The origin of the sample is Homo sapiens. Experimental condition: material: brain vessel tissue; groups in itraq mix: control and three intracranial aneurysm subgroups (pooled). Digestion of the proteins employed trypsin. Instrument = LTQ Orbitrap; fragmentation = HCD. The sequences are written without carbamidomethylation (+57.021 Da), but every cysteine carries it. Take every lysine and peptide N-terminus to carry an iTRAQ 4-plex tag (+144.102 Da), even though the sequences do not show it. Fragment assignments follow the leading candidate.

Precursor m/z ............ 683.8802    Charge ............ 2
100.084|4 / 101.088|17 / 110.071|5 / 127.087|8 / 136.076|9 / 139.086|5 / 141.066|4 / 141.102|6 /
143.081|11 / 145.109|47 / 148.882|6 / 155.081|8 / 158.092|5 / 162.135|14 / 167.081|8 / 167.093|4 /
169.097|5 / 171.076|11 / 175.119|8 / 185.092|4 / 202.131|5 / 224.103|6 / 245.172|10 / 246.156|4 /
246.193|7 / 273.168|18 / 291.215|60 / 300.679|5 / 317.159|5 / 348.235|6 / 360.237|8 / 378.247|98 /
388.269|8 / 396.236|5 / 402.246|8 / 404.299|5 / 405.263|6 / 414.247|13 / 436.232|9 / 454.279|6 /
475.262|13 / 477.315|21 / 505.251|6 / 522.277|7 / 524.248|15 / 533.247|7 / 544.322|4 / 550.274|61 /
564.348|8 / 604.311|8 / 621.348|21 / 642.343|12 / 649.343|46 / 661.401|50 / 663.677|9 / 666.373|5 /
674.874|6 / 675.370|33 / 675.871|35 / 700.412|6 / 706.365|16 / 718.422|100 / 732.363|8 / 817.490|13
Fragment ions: y6 718.422 | y2 378.247 | b3 550.274 | y1 291.215 | y5 661.401 | cleaved tag 145.109 | b4 649.343 | precursor-NH3++ 13C 675.871 | precursor-NH3++ 675.370 | a4 621.348 | y3 477.315 | b1 273.168 | b5 706.365 | y7 817.490 | a1 245.172 | b2 436.232 | Y immonium 136.076 | int. GP-CO 127.087 | int. PS-H2O 167.081 | y2-H2O 360.237 | y4 564.348 | int. GP 155.081 | a3 522.277 | b3-NH3 533.247 | precursor-H2O++ 674.874 | y6-H2O 700.412 | int. PS 185.092
Possible peptides:
  QYNVGPSVSK: 99%
PTMs: only the fixed ones; Theoretical neutral mass: 1365.7496 Da; Mass error: -2.7 ppm; Share of listed intensity explained: 72%; Cleavages seen: 9 of 9; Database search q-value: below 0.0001; Organism: Homo sapiens; Order not shown by the fragments: none